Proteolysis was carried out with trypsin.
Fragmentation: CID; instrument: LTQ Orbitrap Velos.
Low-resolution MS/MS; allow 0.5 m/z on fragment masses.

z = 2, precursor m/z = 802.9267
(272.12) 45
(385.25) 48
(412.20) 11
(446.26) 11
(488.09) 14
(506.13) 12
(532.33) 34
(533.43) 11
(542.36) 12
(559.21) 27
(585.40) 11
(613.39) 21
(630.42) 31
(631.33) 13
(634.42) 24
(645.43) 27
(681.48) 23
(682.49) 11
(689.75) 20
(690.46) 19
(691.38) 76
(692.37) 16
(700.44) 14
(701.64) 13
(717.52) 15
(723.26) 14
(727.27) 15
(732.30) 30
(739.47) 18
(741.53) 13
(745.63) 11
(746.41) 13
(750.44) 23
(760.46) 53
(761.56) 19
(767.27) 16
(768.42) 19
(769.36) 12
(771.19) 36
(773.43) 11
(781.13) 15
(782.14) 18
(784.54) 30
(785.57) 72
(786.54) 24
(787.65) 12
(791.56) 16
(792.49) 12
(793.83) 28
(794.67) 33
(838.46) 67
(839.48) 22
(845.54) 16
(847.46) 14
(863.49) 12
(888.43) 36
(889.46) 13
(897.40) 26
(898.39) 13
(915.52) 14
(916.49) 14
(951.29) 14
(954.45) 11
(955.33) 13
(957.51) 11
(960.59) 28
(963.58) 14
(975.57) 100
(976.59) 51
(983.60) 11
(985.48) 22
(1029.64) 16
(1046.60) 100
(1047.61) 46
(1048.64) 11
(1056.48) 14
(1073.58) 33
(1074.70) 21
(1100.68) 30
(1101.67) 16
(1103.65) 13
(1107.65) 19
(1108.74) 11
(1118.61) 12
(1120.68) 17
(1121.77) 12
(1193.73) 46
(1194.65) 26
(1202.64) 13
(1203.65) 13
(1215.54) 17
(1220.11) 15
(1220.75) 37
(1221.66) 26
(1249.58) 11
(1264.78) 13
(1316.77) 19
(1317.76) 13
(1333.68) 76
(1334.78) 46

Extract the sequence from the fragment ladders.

The precursor sits at m/z 802.9267 with charge 2+, so the neutral mass is 1603.839 Da.

y series, C-terminal end first, starting from the mass of water plus a proton (19.018):
y2 272.12: +253.10 = a gap that may be P + R (this step gives no order)
y3 385.25: +113.13 = L/I
y4 532.33: +147.08 = possibly F, or M(+15.99)
y5 645.43: +113.10 = L/I
y6 760.46: +115.03 = D
y7 888.43: +127.97 = K/Q
y8 975.57: +87.14 = S
y9 1046.60: +71.03 = A
y10 1193.73: +147.13 = F
y11 1264.78: +71.05 = A
Beyond the last y ion, up to the whole peptide (MH+): 340.07 = a gap, left open

b ladder (N-terminus first), start = proton (1.007):
b? 412.20: +411.19 = a gap, left open
b? 559.21: +147.01 = F
b? 630.42: +71.21 = A
b? 717.52: +87.10 = S
b? 845.54: +128.02 = K/Q
b? 960.59: +115.05 = D
b? 1073.58: +112.99 = L/I
b? 1220.75: +147.17 = possibly F, or M(+15.99)
b? 1333.68: +112.93 = L/I
Whole peptide (MH+, less water) minus the last b ion: 253.16 = a gap that may be P + R (this step gives no order)

Reading, N- to C-terminus: [340.07 Da]AFAS(K/Q)DL[147.17 Da]L[253.10 Da] (unresolved stretches are given as masses). Read L as L or I.

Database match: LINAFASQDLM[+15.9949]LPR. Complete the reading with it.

LIN accounts for the 340.07 gap (calc. 340.211).
M[+15.9949] accounts for the 147.17 gap (calc. 147.035).
PR accounts for the 253.10 gap (calc. 253.154).
Its calculated mass is 1603.839 Da, and the precursor gives 1603.839.

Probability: 0.99
Identified fragments: y2 = 272.12; y3 = 385.25; b4 = 412.20; y4 = 532.33; y4 isotope = 533.43; b5-NH3 = 542.36; b5 = 559.21; b6-NH3 = 613.39; b6 = 630.42; b6 isotope = 631.33; y5 = 645.43; b7-NH3 = 700.44; b7 = 717.52; y6 = 760.46; y6 isotope = 761.56; p-H2O^2+ = 793.83; b8 = 845.54; y7 = 888.43; y7 isotope = 889.46; b9 = 960.59; y8 = 975.57; y8 isotope = 976.59; y9 = 1046.60; y9 isotope = 1047.61; b10 = 1073.58; b10 isotope = 1074.70; y10 = 1193.73; y10 isotope = 1194.65; b11-H2O = 1202.64; b11 = 1220.75; b11 isotope = 1221.66; y11 = 1264.78; b12-NH3 = 1316.77; b12-NH3 isotope = 1317.76; b12 = 1333.68; b12 isotope = 1334.78